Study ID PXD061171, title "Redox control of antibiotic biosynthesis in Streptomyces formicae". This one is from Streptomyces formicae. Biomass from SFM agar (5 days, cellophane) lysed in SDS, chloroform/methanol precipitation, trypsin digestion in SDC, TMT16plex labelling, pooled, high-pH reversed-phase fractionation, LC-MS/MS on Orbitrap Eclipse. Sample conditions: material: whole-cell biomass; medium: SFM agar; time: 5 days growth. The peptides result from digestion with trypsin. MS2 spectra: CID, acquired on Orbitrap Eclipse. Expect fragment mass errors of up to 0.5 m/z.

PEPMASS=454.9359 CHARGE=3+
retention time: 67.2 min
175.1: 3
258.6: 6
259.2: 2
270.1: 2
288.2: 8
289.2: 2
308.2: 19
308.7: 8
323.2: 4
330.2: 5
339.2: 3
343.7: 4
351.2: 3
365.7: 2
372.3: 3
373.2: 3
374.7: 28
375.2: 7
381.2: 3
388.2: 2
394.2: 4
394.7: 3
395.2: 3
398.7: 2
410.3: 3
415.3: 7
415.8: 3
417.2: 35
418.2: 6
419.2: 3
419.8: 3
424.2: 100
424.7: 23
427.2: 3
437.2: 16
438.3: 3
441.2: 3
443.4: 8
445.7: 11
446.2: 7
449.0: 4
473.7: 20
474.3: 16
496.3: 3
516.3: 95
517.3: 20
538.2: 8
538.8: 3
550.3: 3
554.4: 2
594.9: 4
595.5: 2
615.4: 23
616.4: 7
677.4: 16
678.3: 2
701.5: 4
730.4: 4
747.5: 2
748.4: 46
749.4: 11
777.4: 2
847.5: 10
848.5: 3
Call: [+304.2071]-LDSGAVVEIR
Match confidence: 0.99
PTMs: a TMTpro tag on the N-terminus
Monoisotopic mass: 1361.7839 Da
Error: +1.4 ppm
Matched intensity: 69%
Bonds covered: 7 of 9
Neutral mass: 1361.786 Da
Assignments:
175.1,y1
288.2,y2
417.2,y3
516.3,y4
615.4,y5
308.2,y5++
343.7,y6++
372.3,y7++
677.4,b4
748.4,b5
374.7,b5++
847.5,b6
424.2,b6++
538.2,b8++
730.4,b5-H2O
473.7,b7++ or y9++
517.3,y4 M+1
616.4,y5 M+1
678.3,b4 M+1
749.4,b5 M+1
848.5,b6 M+1